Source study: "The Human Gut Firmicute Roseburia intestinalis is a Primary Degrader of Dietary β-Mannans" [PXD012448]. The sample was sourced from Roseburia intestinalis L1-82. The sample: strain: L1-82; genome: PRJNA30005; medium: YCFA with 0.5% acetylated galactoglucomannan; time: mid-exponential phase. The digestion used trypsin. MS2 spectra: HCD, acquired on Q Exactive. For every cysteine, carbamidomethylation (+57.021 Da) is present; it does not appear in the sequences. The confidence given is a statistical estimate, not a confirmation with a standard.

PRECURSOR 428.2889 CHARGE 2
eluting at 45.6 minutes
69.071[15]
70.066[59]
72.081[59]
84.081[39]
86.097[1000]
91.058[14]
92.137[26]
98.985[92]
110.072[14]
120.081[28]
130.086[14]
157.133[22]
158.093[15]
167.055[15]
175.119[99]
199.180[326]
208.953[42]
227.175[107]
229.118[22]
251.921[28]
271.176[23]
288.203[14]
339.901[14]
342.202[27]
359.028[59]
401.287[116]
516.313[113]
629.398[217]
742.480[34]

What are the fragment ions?
y1: 175.12
y2: 288.20
y3: 401.29
y4: 516.31
y5: 629.40
y6: 742.48
b2: 227.18
y1-NH3: 158.09
y2-NH3: 271.18
a2: 199.18
ID internal: 229.12
LID internal: 342.20
imm. L/I: 86.10

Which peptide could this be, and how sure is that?
LLIDILR (98%)

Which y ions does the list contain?
y1, y2, y3, y4, y5 and y6.